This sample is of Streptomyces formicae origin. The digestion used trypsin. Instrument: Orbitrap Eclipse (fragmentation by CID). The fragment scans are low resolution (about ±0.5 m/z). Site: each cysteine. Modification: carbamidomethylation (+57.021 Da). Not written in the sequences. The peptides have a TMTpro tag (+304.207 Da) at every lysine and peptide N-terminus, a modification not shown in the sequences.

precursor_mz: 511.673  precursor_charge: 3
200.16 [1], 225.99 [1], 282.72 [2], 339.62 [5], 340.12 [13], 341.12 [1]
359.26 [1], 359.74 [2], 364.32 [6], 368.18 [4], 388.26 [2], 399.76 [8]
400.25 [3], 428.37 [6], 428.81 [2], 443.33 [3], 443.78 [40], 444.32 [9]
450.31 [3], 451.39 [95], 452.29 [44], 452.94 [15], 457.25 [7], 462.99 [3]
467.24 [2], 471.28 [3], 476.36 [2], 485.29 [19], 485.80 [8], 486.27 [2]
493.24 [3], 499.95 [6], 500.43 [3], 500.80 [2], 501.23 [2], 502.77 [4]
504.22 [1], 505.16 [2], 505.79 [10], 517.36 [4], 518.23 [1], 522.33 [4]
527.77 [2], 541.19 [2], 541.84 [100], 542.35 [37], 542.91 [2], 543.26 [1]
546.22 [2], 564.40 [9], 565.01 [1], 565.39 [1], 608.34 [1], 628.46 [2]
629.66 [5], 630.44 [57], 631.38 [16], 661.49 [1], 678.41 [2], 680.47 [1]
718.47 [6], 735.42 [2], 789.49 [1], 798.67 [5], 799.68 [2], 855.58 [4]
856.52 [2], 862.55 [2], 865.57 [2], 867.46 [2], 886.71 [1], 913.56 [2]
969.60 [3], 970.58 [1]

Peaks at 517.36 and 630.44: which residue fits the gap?
Here the gap is 113.08, a match for leucine or isoleucine (L/I) with its residue mass of 113.08.

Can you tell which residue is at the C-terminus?
K (lysine).

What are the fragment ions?
mz,ion
282.72,y2^2
340.12,y3^2
364.32,b4^2
368.18,y4^2
399.76,b5^2
428.37,b6^2
451.39,y1
476.36,b7-18^2
485.29,b7^2
505.79,precursor-18^3
517.36,b2
518.23,b2 iso1
541.84,b8^2
564.40,y2
630.44,b3
631.38,b3 iso1
718.47,y4-17
735.42,y4
798.67,b5
799.68,b5 iso1
855.58,b6
856.52,b6 iso1
969.60,b7
970.58,b7 iso1

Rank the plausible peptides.
LVIPAGNLK (prob. 99%)

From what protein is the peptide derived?
Xaa-Pro aminopeptidase (KY5_3975, A0A291QC02), residues 75 to 83.

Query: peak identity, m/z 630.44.
m/z 630.44 = b3; the first 3 residues (LVI), charge 1+.

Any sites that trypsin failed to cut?
None were missed.